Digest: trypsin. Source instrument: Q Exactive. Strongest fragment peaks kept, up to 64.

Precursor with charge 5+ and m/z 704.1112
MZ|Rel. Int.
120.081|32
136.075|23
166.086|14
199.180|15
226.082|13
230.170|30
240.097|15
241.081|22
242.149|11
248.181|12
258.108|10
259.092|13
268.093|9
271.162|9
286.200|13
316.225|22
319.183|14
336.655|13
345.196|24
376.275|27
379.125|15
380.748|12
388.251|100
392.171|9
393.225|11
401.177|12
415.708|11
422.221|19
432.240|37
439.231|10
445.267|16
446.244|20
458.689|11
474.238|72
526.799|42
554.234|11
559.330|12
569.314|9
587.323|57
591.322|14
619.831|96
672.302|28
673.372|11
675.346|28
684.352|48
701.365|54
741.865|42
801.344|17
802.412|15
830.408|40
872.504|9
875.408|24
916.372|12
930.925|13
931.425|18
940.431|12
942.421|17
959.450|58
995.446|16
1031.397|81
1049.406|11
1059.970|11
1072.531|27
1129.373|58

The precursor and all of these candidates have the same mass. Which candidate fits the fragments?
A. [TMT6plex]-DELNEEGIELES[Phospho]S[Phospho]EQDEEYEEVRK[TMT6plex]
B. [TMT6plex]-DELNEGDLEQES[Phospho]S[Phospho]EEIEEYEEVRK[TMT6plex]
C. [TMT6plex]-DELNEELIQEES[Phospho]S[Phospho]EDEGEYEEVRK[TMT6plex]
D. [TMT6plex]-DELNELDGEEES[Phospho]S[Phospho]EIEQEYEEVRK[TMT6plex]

C, i.e. [TMT6plex]-DELNEELIQEES[Phospho]S[Phospho]EDEGEYEEVRK[TMT6plex]. Matched ions (b and y): 12 for A, 12 for B, 16 for C and 13 for D.

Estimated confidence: confident, 99%
Assigned peaks:
- 376.275: y1
- 316.225: y3(2+)
- 380.748: y4(2+)
- 445.267: y5(2+)
- 526.799: y6(2+)
- 591.322: y7(2+)
- 619.831: y8(2+)
- 684.352: y9(2+)
- 741.865: y10(2+)
- 345.196: b1
- 474.238: b2
- 587.323: b3
- 701.365: b4
- 830.408: b5
- 959.450: b6
- 1072.531: b7
- 872.504: y5-17
- 675.346: y9-18(2+)
- 569.314: b3-18
- 942.421: b6-17
- 446.244: a2
- 559.330: a3
- 673.372: a4
- 802.412: a5
- 240.097: int QE-18
- 241.081: int EE-18
- 242.149: int IQ
- 258.108: int QE
- 259.092: int EE
- 136.075: imm(Y)
- 230.170: cleaved tag